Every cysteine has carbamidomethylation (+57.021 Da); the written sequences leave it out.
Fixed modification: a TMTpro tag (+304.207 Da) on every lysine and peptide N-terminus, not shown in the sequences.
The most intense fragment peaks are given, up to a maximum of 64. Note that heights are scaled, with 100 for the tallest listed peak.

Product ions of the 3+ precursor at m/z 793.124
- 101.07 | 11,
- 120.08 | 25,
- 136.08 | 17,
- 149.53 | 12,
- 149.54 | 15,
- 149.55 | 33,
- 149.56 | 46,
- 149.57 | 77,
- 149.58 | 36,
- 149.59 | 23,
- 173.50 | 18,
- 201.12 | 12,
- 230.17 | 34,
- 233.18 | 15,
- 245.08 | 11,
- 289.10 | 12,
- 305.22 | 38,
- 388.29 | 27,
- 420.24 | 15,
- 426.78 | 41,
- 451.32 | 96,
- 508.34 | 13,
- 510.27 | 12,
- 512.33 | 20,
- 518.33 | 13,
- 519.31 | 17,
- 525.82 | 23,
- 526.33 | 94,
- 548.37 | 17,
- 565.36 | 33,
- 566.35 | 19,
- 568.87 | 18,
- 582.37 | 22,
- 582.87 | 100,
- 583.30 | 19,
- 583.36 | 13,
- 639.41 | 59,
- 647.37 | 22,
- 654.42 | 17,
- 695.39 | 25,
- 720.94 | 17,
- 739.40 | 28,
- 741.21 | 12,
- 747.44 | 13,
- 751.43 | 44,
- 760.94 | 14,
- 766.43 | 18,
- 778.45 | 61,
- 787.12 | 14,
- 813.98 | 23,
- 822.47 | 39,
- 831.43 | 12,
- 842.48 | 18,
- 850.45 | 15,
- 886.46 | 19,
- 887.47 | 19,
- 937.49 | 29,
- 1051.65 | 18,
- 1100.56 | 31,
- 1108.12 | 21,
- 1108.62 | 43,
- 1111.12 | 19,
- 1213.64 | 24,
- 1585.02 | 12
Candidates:
1. KDAQILYN[Deamidated]AGENK	99%
PTMs: deamidation on N8
Molecular formula: C87[13C]21H176N20[15N]6O32
Monoisotopic mass: 2376.3471 Da
Explained intensity: 47%
Source protein: Annexin A3 (Anxa3, O35639)
Position in protein: 177-189
Order not fixed by the main ion series: K1-D2, A3-Q4
Annotation:
immonium Q: 101.07
immonium Y: 136.08
cleaved tag: 305.22
b2(2+): 426.78
y1: 451.32
b4(2+): 526.33
y2: 565.36
b5(2+): 582.87
b6(2+): 639.41
b7(2+): 720.94
y4: 751.43
b8(2+): 778.45
precursor-18(3+): 787.12
b9(2+): 813.98
y5: 822.47
b10(2+): 842.48
y6: 937.49
b4: 1051.65
y7: 1100.56
y8: 1213.64

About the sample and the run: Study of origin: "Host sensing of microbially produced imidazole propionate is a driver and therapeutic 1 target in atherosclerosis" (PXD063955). Sample from Mus musculus. Proteins were digested with trypsin. For these measurements the instrument was Orbitrap Fusion and fragmentation was done by HCD.